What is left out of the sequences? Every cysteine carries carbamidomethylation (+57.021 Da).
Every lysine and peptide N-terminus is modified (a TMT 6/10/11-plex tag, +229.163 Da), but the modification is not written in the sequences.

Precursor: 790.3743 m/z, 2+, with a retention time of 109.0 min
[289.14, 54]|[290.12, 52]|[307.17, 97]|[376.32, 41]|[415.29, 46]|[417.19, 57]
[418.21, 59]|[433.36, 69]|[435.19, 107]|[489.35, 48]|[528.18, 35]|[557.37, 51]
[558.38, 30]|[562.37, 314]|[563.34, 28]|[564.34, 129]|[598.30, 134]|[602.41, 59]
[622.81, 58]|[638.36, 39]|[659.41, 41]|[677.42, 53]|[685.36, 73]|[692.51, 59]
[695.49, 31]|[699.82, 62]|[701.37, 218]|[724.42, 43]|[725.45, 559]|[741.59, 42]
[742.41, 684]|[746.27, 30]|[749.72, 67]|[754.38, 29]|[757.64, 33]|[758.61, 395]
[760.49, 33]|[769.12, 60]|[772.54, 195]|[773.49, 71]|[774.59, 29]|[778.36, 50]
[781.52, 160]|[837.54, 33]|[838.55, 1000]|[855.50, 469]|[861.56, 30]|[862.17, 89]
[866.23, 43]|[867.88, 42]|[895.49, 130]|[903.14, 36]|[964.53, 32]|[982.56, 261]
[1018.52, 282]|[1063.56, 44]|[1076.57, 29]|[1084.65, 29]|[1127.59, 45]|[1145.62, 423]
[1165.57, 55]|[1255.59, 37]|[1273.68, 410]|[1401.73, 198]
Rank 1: NAFYIGSYQQC (prob. 0.99)
Modifications: only the fixed ones
Calculated mass: 1578.7340 Da
Precursor mass error: +0.0 ppm
Intensity explained: 69%
Bonds covered: 9 of 10
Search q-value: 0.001
Protein's organism: Homo sapiens
Peptide ends: one end was not made by the enzyme
Marked peaks: 838.55 is b5, 742.41 is y6, 725.45 is b4, 855.50 is y7, 1145.62 is b8, 1273.68 is b9, 562.37 is b3, 1018.52 is y8, 982.56 is b7, 1401.73 is b10, 781.52 is parent-18^2, 598.30 is y4, 895.49 is b6, 435.19 is y3, 307.17 is y2, 685.36 is y5, 418.21 is y3-17, 417.19 is y3-18, 1165.57 is y9, 289.14 is y2-18, 415.29 is b2, 1127.59 is b8-18, 724.42 is y6-18, 964.53 is b7-18, 563.34 is b3 isotope

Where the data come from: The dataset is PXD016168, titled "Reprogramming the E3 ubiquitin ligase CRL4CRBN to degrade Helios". Species sampled: Homo sapiens. Experimental condition: run type: fraction series; strain: Jurkat; material: cells; health: T-cell acute lymphoblastic leukemia cell line; time: 4 hours; tmt channels: vehicle (DMSO) x3, ALV1 1 µM, ALV2 1 µM; fraction: 9. Protein digestion was performed with trypsin. For these measurements the instrument was Orbitrap Fusion Lumos and fragmentation was done by CID. Fragment m/z values are accurate only to about 0.5.